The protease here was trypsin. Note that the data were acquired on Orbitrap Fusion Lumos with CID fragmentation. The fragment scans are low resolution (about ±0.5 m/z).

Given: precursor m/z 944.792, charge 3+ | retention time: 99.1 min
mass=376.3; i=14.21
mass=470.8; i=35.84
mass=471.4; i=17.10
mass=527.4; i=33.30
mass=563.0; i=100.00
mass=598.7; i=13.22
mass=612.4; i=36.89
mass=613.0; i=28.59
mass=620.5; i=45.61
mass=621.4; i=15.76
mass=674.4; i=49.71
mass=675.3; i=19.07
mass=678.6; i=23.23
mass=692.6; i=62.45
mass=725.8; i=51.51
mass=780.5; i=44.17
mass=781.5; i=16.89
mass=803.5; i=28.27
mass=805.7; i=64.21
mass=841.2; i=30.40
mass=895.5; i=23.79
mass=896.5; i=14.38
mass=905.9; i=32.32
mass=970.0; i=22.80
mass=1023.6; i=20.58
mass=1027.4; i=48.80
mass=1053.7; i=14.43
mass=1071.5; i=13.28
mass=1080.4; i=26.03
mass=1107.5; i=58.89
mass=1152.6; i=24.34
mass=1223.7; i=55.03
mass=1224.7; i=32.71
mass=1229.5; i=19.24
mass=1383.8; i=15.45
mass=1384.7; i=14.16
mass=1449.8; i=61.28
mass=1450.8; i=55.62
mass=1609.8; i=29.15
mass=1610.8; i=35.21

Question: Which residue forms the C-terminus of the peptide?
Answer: Lysine, i.e. K.

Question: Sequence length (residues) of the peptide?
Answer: 20 residues in total.

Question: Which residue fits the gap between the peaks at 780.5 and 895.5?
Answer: The gap comes to 115.0. The residue that fits is aspartate (D), residue mass 115.0.

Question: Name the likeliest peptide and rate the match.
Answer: [+229.1629]-TEVDEHLAVC[+57.0215]PEAEQDC[+57.0215]PFK[+229.1629]
Est. probability: 99%

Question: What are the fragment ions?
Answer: 376.3: y1 | 470.8: b6++ | 527.4: b7++ | 563.0: b8++ | 612.4: y8++ or b9++ | 620.5: y3 | 621.4: y3 M+1 | 674.4: b4 | 675.3: b4 M+1 | 692.6: b10++ | 725.8: y10++ | 780.5: y4 | 781.5: y4 M+1 | 803.5: b5 | 805.7: b12++ or y11++ | 841.2: b13++ | 895.5: y5 | 896.5: y5 M+1 | 905.9: b14++ | 1023.6: y6 | 1027.4: b16++ | 1053.7: b7 | 1071.5: y16-NH3++ or y16-H2O++ | 1080.4: y16++ | 1107.5: b17++ | 1152.6: y7 | 1223.7: b9 or y8 | 1229.5: b19++ | 1383.8: b10 | 1384.7: b10 M+1 | 1449.8: y10 | 1450.8: y10 M+1 | 1609.8: y11 or b12

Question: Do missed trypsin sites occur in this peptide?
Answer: No, none.